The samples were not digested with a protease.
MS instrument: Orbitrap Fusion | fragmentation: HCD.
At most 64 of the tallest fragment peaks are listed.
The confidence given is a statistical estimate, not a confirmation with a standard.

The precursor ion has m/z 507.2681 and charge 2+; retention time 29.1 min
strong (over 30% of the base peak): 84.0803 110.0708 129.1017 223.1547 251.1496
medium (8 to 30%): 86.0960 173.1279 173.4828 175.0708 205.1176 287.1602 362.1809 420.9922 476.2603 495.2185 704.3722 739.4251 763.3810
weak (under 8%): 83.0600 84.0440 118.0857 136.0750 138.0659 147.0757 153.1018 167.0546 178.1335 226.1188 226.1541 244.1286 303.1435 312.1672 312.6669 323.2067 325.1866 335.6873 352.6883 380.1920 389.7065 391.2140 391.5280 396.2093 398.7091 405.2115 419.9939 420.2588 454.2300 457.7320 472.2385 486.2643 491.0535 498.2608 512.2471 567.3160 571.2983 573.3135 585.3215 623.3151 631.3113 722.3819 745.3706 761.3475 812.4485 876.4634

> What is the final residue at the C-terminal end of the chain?
V (valine).

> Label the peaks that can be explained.
imm. E-H2O at 84.0440 | imm. K-NH3 at 84.0803 | imm. L/I at 86.0960 | imm. H at 110.0708 | y1 at 118.0857 | internal SS-CO at 147.0757 | internal SS at 175.0708 | y2 at 205.1176 | a2 at 223.1547 | internal DK at 244.1286 | b2 at 251.1496 | b6-H2O(2+) at 352.6883 | b3-H2O at 362.1809 | b3 at 380.1920 | y4 at 391.2140 | b7-H2O(2+) at 396.2093 | b7(2+) at 405.2115 | internal EDKV at 472.2385 | b4 at 495.2185 | precursor-H2O(2+) at 498.2608 | b5 at 623.3151 | b6-H2O at 704.3722 | b6 at 722.3819 | y7-H2O at 745.3706 | y7 at 763.3810 | y8 at 876.4634

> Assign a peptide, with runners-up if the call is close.
HLEDKVSSV
Conf.: high

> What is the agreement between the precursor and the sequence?
Theoretical m/z 507.2667; mass error +2.7 ppm.